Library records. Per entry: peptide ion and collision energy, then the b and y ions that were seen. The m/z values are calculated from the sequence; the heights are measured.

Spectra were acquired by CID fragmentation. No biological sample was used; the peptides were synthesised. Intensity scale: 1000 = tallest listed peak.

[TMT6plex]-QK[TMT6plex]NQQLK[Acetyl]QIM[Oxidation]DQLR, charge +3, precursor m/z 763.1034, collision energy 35
288.203/20 "y2"
358.229/130 "b1"
415.268/70 "b3++"
416.262/650 "y3"
479.298/340 "b4++"
531.289/140 "y4"
543.327/940 "b5++"
599.869/670 "b6++"
601.832/30 "y9++"
678.324/160 "y5"
684.922/1000 "b7++"
715.487/80 "b2"
729.890/80 "y11++"
748.951/950 "b8++"
786.912/20 "y12++"
791.408/500 "y6"
805.493/570 "b9++"
829.530/310 "b3"
879.011/100 "b10++"
919.467/220 "y7"
936.524/890 "b11++"
957.588/170 "b4"
965.541/330 "y13++"
1000.554/260 "b12++"
1057.096/360 "b13++"
1085.647/100 "b5"
1089.572/260 "y8"
1198.731/100 "b6"
1202.656/120 "y9"
1330.715/20 "y10"
1368.836/90 "b7"
1496.895/10 "b8"
1572.816/20 "y12"

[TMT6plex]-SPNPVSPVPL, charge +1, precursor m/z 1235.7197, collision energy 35
512.308/10 "y5"
528.298/140 "b3"
625.351/50 "b4"
708.429/70 "y7"
724.419/310 "b5"
811.451/510 "b6"
908.504/50 "b7"
919.525/180 "y9"
1007.572/1000 "b8"
1104.625/40 "b9"

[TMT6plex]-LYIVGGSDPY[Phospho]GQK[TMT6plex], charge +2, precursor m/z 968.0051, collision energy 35
343.254/60 "b1"
376.276/80 "y1"
506.318/160 "b2"
561.356/30 "y3"
619.402/230 "b3"
658.808/10 "y10++"
718.470/250 "b4"
775.492/90 "b5"
804.385/50 "y4"
832.513/50 "b6"
901.438/1000 "y5"
919.545/410 "b7"
1016.465/120 "y6"
1034.572/870 "b8"
1103.497/40 "y7"
1160.519/60 "y8"
1217.540/190 "y9"
1316.609/110 "y10"
1429.693/50 "y11"
1431.676/10 "b11"
1559.734/30 "b12"
1592.756/40 "y12"

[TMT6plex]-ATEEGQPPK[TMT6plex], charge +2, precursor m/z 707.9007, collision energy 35
301.207/60 "b1"
376.276/430 "y1"
402.255/40 "b2"
473.328/170 "y2"
531.298/160 "b3"
557.801/10 "y8++"
570.381/980 "y3"
660.340/420 "b4"
698.440/450 "y4"
717.362/70 "b5"
755.461/190 "y5"
845.420/1000 "b6"
884.504/100 "y6"
942.473/30 "b7"
1013.547/20 "y7"
1114.594/50 "y8"